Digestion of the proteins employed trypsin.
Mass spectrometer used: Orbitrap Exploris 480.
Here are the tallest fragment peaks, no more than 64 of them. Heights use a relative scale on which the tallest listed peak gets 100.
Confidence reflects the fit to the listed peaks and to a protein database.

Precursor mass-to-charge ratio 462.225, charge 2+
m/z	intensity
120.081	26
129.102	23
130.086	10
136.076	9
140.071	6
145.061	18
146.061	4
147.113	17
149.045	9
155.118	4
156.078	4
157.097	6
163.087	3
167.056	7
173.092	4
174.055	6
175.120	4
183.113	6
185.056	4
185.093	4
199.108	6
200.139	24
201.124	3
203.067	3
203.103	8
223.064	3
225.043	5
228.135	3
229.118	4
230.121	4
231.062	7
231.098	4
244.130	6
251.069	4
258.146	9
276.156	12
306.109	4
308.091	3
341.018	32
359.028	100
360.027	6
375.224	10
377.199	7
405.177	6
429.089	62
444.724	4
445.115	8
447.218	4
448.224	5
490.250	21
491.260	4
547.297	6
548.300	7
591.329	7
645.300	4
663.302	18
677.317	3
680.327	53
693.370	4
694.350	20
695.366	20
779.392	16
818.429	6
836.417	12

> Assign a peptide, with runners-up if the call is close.
SGVW(+3.99)DVEK, probability 90%

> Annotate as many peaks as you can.
680.327 y5
129.102 y1-H2O
490.250 y4
145.061 b2
663.302 y5-NH3
147.113 y1
779.392 y6
836.417 y7
276.156 y2
375.224 y3
130.086 y1-NH3
258.146 y2-H2O
244.130 b3
405.177 internal VW(+3.99)D

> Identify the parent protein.
DNA, SC023 (AO090023000900, Q2UGB8, Aspergillus oryzae), residues 110 to 117.

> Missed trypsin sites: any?
The peptide contains none.

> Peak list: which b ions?
b2 and b3.

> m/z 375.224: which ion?
The peak at m/z 375.224 belongs to y3, i.e. the last 3 residues (VEK), charge 1+.